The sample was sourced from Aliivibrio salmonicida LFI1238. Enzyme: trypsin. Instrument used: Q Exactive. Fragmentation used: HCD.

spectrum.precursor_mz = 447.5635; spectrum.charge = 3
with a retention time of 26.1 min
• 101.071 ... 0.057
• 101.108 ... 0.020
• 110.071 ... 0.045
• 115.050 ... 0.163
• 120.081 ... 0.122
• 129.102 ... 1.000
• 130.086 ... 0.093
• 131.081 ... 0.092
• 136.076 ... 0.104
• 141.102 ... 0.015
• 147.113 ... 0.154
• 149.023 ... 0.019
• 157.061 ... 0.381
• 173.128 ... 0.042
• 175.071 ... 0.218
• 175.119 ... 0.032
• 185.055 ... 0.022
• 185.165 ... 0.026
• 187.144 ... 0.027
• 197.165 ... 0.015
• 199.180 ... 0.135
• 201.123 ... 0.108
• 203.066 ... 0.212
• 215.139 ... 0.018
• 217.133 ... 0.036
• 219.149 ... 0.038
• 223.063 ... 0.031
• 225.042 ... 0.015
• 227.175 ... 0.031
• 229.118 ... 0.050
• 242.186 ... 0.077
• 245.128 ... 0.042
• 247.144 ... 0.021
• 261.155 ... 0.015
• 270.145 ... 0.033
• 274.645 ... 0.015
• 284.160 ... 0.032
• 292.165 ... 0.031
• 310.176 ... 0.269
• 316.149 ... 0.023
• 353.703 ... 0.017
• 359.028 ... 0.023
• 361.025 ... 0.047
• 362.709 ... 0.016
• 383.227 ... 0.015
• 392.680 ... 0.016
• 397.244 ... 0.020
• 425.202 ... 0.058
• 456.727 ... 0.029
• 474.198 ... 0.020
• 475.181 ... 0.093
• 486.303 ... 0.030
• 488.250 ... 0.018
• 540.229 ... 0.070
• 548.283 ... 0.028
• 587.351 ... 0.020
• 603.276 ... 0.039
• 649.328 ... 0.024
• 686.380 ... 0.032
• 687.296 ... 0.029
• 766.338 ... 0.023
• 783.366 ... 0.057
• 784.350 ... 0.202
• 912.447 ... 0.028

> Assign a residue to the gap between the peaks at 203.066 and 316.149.
Subtraction gives 113.083, which matches the residue mass of leucine or isoleucine (L/I) (113.084).

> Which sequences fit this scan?
SDIIKPFN[Deamidated]DYK, probability 99%

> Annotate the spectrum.
129.102 y1-H2O, 310.176 y2, 175.071 a2, 203.066 b2, 784.350 y6, 147.113 y1, 120.081 imm F, 136.076 imm Y, 130.086 y1-NH3, 475.181 int. PFN[Deamidated]D, 540.229 y4, 425.202 y3, 292.165 y2-H2O, 486.303 int. IKPF, 456.727 y7²⁺, 687.296 y5, 912.447 y7, 766.338 y6-H2O, 316.149 b3, 185.055 b2-H2O, 101.108 imm K, 488.250 int. KPFN[Deamidated], 392.680 y6²⁺

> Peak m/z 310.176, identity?
What appears at m/z 310.176 is y2, namely the last 2 residues (YK), charge 1+.

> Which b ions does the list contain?
b2 and b3.